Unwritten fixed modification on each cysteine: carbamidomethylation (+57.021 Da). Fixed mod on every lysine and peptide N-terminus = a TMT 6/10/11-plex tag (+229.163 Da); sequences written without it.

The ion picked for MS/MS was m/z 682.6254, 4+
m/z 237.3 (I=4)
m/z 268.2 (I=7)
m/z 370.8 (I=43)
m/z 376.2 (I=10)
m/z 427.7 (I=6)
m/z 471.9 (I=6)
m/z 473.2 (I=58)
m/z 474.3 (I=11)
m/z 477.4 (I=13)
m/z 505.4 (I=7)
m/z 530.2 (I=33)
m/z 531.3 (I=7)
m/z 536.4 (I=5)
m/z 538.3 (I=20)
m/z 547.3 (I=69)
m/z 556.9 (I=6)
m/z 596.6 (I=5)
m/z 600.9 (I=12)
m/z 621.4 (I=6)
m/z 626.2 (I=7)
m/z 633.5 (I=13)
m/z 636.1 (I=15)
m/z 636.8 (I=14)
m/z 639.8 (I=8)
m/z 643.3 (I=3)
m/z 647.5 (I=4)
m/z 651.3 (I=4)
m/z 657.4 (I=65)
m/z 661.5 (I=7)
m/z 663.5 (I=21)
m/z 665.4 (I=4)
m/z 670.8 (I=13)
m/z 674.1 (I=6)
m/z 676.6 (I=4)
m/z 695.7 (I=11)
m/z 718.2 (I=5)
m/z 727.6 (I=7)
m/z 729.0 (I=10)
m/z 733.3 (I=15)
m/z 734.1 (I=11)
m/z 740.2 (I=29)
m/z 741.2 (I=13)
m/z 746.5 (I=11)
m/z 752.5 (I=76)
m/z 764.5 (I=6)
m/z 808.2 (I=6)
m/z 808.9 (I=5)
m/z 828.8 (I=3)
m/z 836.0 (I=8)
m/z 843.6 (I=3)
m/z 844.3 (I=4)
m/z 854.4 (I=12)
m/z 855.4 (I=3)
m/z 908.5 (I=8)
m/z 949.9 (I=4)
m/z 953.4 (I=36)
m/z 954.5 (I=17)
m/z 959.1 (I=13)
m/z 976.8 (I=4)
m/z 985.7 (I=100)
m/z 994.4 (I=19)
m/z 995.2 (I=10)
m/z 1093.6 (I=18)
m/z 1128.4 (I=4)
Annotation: 985.7 -> y17 2+, 657.4 -> b4, 473.2 -> y2, 370.8 -> y5 2+, 530.2 -> y3, 740.2 -> y5 or b5-H2O, 994.4 -> b17 2+, 959.1 -> b16 2+, 670.8 -> b11-H2O 2+, 854.4 -> b6-NH3, 600.9 -> b9 2+, 474.3 -> y2 isotope, 729.0 -> y12 2+, 376.2 -> y1, 908.5 -> b15 2+, 531.3 -> y3 isotope, 621.4 -> y10 2+, 764.5 -> y13 2+, 237.3 -> y2 2+, 855.4 -> b6-NH3 isotope, 828.8 -> y14 2+, 643.3 -> y4
First choice: NVTLTLAEEASQEAETAPLGPK
Match confidence: secure
PTMs: only the fixed ones
Chemical formula: C113[13C]8H201N27[15N]2O41
Calculated mass: 2726.4744 Da
Cleavages seen: 13 of 21
From protein: Amyloid beta precursor protein binding family B member 1 (Apbb1, Q9QXJ1)
Position in protein: 90-111

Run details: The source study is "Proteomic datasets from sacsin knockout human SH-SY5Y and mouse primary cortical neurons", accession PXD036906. The biological material was derived from Mus musculus. The peptides come from proteins digested with trypsin. Fragmented using CID. Fragment masses are of low resolution, good to about 0.5 m/z.